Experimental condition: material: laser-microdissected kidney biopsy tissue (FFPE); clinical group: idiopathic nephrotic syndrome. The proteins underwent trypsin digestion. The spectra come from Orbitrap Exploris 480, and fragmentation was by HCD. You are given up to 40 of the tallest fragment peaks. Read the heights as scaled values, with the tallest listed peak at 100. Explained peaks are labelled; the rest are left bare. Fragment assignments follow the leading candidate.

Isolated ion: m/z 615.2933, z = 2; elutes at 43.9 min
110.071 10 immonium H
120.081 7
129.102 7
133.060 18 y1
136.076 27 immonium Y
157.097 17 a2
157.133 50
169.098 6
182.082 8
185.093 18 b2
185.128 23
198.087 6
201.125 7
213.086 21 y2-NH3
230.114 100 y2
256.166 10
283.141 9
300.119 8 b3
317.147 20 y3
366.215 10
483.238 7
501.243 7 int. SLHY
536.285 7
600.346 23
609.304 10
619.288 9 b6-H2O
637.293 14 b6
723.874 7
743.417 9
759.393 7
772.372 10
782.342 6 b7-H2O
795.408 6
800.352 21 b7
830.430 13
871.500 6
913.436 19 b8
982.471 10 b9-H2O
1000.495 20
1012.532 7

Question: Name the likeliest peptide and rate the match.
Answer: SPDSLHYISPN
Est. probability: 0.99

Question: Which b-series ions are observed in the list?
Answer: b2, b3, b6, b7 and b8.

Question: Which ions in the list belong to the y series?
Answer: y1, y2 and y3.

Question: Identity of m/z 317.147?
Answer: Ion: y3. m/z: 317.147. Corresponds to the last 3 residues (SPN), charge 1+.